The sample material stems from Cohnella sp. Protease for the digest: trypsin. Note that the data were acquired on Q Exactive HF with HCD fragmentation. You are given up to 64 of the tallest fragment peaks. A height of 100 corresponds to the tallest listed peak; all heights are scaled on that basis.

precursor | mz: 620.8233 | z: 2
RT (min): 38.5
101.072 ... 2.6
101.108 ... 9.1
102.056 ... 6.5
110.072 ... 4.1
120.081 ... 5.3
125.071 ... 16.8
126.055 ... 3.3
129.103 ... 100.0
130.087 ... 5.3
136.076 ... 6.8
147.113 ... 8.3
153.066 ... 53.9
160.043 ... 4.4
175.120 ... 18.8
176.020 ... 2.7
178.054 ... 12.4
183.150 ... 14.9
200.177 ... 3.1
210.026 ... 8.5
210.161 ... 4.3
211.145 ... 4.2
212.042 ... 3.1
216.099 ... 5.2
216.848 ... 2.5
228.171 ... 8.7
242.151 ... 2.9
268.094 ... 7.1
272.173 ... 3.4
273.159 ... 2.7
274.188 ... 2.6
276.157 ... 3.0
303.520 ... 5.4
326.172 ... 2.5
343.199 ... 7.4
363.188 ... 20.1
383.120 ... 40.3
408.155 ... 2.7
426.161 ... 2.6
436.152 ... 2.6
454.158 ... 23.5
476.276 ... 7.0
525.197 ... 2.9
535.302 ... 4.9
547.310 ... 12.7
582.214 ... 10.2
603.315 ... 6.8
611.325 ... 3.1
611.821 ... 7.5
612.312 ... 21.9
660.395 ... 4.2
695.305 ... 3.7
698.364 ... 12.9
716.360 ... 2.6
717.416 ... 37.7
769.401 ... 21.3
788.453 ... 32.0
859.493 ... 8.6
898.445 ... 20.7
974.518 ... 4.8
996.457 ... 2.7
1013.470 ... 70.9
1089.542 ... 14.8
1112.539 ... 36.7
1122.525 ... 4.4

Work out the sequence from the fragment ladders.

The precursor is at m/z 620.8233, its charge is 2+, and its neutral mass is 1239.632 Da.

From the C-terminus, the y series, with water plus one proton (19.018) as its origin:
y1 175.120: +156.102 = R
y2 274.188: +99.068 = V
y4 535.302: +261.114 = possibly F + N (order not shown)
y5 698.364: +163.062 = Y
y6 769.401: +71.037 = A
y7 898.445: +129.044 = E
y8 1013.470: +115.025 = D
y9 1112.539: +99.069 = V
Step from the final y ion to the whole peptide (MH+): 128.10 = K

b series | from N-terminus | start H+ (1.007):
b2 228.171: +227.164 = possibly K + V (order not shown)
b3 343.199: +115.028 = D

Partial sequence: KVDEAY[261.114 Da]VR.

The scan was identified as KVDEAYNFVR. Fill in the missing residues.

NF accounts for the 261.114 gap (calc. 261.111).
Total: 1239.625 Da calculated, 1239.632 Da from the precursor.

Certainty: 99%
Explained peaks: a1 101.108; immonium E 102.056; immonium F 120.081; immonium Y 136.076; y1 175.120; a2 200.177; b2-H2O 210.161; b2-NH3 211.145; b2 228.171; y2 274.188; b3-NH3 326.172; b3 343.199; y4 535.302; parent-H2O++ 611.821; parent-NH3++ 612.312; y5 698.364; y6 769.401; y7 898.445; y8 1013.470; y9 1112.539